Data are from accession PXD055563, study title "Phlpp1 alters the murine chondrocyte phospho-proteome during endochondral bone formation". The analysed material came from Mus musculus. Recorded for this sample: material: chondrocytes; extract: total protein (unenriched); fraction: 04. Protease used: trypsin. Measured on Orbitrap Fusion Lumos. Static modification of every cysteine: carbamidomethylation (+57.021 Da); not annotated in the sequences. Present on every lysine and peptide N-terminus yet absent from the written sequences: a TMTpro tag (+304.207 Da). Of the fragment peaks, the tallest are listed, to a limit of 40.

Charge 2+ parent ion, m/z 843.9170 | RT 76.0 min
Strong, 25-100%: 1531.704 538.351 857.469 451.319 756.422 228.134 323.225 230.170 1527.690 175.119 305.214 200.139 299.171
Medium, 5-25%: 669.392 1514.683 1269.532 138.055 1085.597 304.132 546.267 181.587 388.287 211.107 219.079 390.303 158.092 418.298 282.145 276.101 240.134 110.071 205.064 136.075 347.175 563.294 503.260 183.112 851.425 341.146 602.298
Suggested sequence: IGSECLCPSGFR
Probability correct: 0.90
Modifications: only the fixed ones
Chemical formula: C65[13C]7H116N18[15N]2O22S2
Theoretical neutral mass: 1685.8190 Da
Species: Mus musculus
Assignments:
y1-NH3: 158.09
y1: 175.12
cleaved tag: 305.21
a1: 390.30
b1: 418.30
y5-NH3: 546.27
y5: 563.29
b5: 851.43
y11: 1269.53